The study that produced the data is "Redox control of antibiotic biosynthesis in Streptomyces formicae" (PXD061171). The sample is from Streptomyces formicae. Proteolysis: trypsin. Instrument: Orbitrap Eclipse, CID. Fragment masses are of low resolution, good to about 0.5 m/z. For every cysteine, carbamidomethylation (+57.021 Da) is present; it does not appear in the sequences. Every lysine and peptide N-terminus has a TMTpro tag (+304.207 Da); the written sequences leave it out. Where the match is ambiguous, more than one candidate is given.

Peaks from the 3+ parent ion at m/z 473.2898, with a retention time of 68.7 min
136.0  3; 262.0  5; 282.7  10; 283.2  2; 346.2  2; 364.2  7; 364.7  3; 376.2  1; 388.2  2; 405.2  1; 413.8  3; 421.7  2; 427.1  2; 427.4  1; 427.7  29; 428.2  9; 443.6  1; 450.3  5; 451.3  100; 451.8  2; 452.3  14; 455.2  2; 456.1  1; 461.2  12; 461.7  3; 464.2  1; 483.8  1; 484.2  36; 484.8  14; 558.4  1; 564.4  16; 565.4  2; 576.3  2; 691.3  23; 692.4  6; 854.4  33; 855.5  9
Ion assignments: 136.0 = Y immonium, 282.7 = y2++, 346.2 = b4++, 364.2 = y3++, 376.2 = b1, 421.7 = y4++, 427.7 = b5++, 451.3 = y1, 484.2 = b6++, 564.4 = y2, 565.4 = y2 isotope, 576.3 = b3, 691.3 = b4, 692.4 = b4 isotope, 854.4 = b5, 855.5 = b5 isotope
What it could be:
- ASIDYLK: 0.99
Molecular formula: C53[13C]14H110N10[15N]4O18; Theoretical neutral mass: 1416.8474 Da; Bonds covered: 5 of 6; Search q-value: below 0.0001; Precursor neutral mass: 1416.848 Da